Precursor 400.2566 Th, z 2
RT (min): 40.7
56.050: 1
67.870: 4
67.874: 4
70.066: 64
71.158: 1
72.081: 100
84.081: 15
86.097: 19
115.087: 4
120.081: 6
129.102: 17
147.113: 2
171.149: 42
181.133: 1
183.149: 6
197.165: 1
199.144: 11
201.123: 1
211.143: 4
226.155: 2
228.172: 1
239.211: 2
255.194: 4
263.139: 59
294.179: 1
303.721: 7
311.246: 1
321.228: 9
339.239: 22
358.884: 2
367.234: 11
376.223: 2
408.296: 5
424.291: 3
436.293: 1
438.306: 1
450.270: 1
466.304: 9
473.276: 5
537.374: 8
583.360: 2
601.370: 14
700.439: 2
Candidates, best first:
1. VVKPLPF - 0.98
Mods: none; Calculated mass: 798.5004 Da; Intensity explained: 81%; Measured neutral mass: 798.499 Da; Order not shown by the fragments: P6-F7
Peak labels: 70.066: immonium P, 72.081: immonium V, 84.081: immonium K-NH3, 86.097: immonium L/I, 120.081: immonium F, 171.149: a2, 181.133: b2-H2O, 183.149: internal PL-CO, 199.144: b2, 211.143: internal PL, 226.155: internal KP, 228.172: internal VK, 263.139: y2, 339.239: internal KPL, 376.223: y3, 424.291: b4, 436.293: internal KPLP, 438.306: internal VKPL, 473.276: y4, 537.374: b5, 601.370: y5, 700.439: y6

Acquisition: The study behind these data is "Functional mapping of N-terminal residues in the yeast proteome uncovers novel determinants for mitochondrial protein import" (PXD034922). organism=Saccharomyces cerevisiae. The study tests whether N-terminal acetyltransferases NatA, NatB and NatC bind translating ribosomes that make specific sets of proteins, especially mitochondrial precursors for NatC. Protein A-tagged catalytic subunits (Ard1p, Nat3p, Mak3p) were immunoprecipitated by selective translating ribosome affinity purification, with an untagged strain as control. Co-purified proteins were identified by label-free LC-MS/MS in two independent experiments. Cleaved with trypsin. How were the spectra acquired? On Q Exactive, using HCD.